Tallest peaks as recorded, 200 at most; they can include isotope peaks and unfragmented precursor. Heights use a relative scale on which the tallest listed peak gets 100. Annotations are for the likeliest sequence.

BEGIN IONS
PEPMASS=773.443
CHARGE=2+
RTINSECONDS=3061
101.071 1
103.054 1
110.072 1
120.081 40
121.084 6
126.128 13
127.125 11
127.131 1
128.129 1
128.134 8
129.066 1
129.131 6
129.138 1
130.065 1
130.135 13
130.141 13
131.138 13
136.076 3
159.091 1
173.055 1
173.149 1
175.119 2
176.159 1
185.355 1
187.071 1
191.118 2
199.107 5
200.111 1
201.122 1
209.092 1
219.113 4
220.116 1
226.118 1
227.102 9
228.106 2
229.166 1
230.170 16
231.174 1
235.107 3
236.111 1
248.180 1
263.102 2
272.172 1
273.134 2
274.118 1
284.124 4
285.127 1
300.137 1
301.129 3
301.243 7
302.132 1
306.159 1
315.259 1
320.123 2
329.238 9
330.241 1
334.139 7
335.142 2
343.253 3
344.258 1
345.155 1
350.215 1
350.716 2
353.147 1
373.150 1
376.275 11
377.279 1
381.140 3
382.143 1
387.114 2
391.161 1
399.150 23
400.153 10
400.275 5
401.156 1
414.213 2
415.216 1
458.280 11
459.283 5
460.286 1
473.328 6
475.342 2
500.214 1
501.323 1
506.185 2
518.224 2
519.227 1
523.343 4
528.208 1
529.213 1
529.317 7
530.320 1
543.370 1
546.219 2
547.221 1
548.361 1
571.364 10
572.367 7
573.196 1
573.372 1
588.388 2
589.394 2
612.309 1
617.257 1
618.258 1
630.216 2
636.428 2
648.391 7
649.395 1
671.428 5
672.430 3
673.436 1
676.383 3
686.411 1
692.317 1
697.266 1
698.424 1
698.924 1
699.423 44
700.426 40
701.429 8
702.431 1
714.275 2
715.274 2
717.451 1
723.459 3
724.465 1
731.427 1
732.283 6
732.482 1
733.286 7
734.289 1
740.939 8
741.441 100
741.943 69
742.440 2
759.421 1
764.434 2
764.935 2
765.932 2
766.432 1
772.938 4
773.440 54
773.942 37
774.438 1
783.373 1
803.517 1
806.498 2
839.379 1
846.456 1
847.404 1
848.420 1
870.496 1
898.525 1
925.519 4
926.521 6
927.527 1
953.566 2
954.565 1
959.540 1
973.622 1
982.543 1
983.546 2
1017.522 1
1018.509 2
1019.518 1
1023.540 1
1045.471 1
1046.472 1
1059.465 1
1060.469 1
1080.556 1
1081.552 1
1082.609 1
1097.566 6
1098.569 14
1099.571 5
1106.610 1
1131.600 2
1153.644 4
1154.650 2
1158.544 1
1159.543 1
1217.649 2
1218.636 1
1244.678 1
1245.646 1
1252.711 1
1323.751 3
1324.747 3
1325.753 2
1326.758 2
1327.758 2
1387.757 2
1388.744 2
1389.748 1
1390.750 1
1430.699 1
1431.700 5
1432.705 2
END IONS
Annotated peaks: 376.275: y1 +K[+229.1629]; 523.343: y2 +F; 636.428: y3 +L; 723.459: y4 +S; 870.496: y5 +M[+15.9949]; 1217.649: y8 +AEF; 329.238: b1 +[+229.1629]-V; 400.275: b2 +A; 529.317: b3 +E; 676.383: b4 +F; 1023.540: b7 +M[+15.9949]SL; 806.498: y5-64; 953.566: y6-64; 1082.609: y7-64; 1153.644: y8-64; 759.421: b5-64; 846.456: b6-64; 959.540: b7-64; 1106.610: b8-64; 301.243: a1; 501.323: a3; 648.391: a4; 741.441: parent-64^2; 764.434: parent-18^2; 773.440: parent^2; 120.081: immonium F; 230.170: tag ion; 126.128: reporter ion; 127.125: reporter ion; 127.131: reporter ion; 128.129: reporter ion; 128.134: reporter ion; 129.131: reporter ion; 129.138: reporter ion; 130.135: reporter ion; 130.141: reporter ion; 131.138: reporter ion; 121.084: immonium F 13C; 231.174: tag ion 13C; 330.241: b1 13C; 377.279: y1 13C; 530.320: b3 13C; 649.395: a4 13C; 724.465: y4 13C; 741.943: parent-64^2 13C; 742.440: parent-64^2 13C2; 764.935: parent-18^2 13C; 773.942: parent^2 13C; 774.438: parent^2 13C2; 954.565: y6-64 13C; 1154.650: y8-64 13C
ID: [+229.1629]-VAEFM[+15.9949]SLFK[+229.1629], almost certain
Modified residues: a TMT 6/10/11-plex tag on the N-terminus, oxidation on M5 and a TMT 6/10/11-plex tag on K9 | Chemical formula: C67[13C]8H118N12[15N]2O18S | Matched intensity: 53% | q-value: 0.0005 | From protein: Periplasmic [NiFe] hydrogenase large subunit (DQK91_07035, A0A6P1ZIP9) | Location: 242-250 | Organism: Oceanidesulfovibrio marinus | Precursor neutral mass: 1544.871 Da | Residues whose order the peaks leave open: none
Further peaks fit a co-eluting peptide: [+229.1629]-ESMDFYGVIFDGNPNPER [z=3] - 175.119: y1; 612.309: y5; 783.373: y7; 839.379: b5; 1045.471: y9; 1059.465: b7; 1158.544: y10

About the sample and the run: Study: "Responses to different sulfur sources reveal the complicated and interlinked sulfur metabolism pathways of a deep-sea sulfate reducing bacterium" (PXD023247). Sample species: Oceanidesulfovibrio marinus. Sample conditions: run type: fraction series; strain: CS1; material: cells. The protein sample was treated with trypsin for digestion. MS/MS on Q Exactive Plus, fragmentation by HCD.